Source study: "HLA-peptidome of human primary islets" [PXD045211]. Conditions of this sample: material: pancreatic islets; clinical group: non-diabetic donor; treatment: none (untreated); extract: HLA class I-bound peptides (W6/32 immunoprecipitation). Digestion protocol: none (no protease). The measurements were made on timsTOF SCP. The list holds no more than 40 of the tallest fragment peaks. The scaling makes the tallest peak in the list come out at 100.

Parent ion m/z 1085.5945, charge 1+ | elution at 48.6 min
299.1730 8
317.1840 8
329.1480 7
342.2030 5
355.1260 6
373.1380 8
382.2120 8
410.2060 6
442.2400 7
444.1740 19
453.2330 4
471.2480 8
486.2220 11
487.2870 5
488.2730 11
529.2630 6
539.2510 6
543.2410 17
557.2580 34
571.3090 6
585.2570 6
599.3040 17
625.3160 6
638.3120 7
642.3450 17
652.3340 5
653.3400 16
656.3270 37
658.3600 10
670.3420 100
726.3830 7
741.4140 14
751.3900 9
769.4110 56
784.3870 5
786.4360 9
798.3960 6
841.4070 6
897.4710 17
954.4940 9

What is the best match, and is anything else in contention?
ILDEQAVQGL
Match confidence: secure

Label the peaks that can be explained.
b6 at 670.3420, b7 at 769.4110, int(DEQA) at 444.1740, a6 at 642.3450, b5 at 599.3040, b8 at 897.4710, a7 at 741.4140, int(LDEQ) at 486.2220, b9 at 954.4940, int(DEQ) at 373.1380, y3-H2O at 299.1730, y3 at 317.1840, b4 at 471.2480, int(EQA) at 329.1480, y7-H2O at 726.3830, a5 at 571.3090, int(DEQ-H2O) at 355.1260, y8-H2O at 841.4070, y5 at 487.2870, b6-H2O at 652.3340, b3 at 342.2030

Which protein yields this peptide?
Epiplakin (EPPK1, P58107), residues 252 to 261.